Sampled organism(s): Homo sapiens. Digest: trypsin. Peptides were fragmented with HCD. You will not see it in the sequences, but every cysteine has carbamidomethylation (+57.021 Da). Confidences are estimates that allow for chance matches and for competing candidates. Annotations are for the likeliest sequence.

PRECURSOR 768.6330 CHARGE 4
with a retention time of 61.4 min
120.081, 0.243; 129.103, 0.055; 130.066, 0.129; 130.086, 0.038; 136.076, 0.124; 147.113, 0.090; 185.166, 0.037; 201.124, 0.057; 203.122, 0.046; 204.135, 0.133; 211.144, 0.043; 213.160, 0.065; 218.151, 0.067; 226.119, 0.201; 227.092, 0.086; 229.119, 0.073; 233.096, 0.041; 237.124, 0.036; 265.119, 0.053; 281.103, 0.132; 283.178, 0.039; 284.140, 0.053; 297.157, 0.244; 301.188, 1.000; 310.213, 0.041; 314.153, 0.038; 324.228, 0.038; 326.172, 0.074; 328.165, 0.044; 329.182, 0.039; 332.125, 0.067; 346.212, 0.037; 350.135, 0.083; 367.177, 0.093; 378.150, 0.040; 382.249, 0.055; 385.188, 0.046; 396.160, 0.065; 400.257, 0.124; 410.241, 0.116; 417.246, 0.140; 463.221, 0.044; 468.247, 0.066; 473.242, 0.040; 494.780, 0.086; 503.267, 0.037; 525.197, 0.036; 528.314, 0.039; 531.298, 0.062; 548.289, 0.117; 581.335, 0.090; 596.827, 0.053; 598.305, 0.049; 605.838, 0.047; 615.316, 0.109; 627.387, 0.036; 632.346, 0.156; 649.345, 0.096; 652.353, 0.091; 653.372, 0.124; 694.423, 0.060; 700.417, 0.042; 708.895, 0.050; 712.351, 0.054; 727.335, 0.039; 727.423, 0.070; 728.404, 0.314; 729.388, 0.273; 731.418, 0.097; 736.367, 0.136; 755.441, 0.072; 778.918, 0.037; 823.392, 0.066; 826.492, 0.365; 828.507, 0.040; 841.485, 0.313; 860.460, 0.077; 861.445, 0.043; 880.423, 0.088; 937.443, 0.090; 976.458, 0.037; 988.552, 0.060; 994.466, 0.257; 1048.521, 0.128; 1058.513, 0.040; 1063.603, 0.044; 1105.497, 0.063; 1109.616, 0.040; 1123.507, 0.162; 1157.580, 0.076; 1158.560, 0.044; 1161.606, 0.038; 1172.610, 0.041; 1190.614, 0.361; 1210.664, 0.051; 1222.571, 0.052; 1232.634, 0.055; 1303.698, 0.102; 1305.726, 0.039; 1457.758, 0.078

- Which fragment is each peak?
  147.113 [y(1)], 218.151 [y(2)], 346.212 [y(3)], 417.246 [y(4)], 548.289 [y(5)], 736.367 [y(7)], 823.392 [y(8)], 880.423 [y(9)], 937.443 [y(10)], 994.466 [y(11)], 1123.507 [y(12)], 1222.571 [y(13)], 310.213 [b(3)], 627.387 [b(6)], 755.441 [b(8)], 826.492 [b(9)], 1109.616 [b(11)], 1210.664 [b(12)], 129.103 [y(1)-18], 130.086 [y(1)-17], 201.124 [y(2)-17], 329.182 [y(3)-17], 976.458 [y(11)-18], 1105.497 [y(12)-18], 1305.726 [b(13)-18], 226.119 [GAP internal], 297.157 [AGAP internal], 324.228 [PLI internal], 367.177 [PWT-18 internal], 378.150 [MTY-18 internal], 385.188 [PWT internal], 396.160 [MTY internal], 120.081 [imm F], 136.076 [imm Y]

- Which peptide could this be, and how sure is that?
  VPLIGFAGAPWTLMTYMVEGGGSSTMAQAK
Probability correct: 99%
Competing matches: none found
Probable second peptide in the scan: FPLDAAIIFSDILVVPQALGMEVTMVPGK/4 at m/z 768.67, with 204.135 [y(2)], 301.188 [y(3)], 400.257 [y(4)], 473.242 [b(4)], 531.298 [y(5)], 615.316 [b(6)], 632.346 [y(6)], 728.404 [b(7)], 731.418 [y(7)], 841.485 [b(8)], 860.460 [y(8)], 988.552 [b(9)], 1048.521 [y(10)], 1161.606 [y(11)], 1190.614 [b(11)], 1232.634 [y(12)], 1303.698 [b(12)], 1457.758 [y(14)]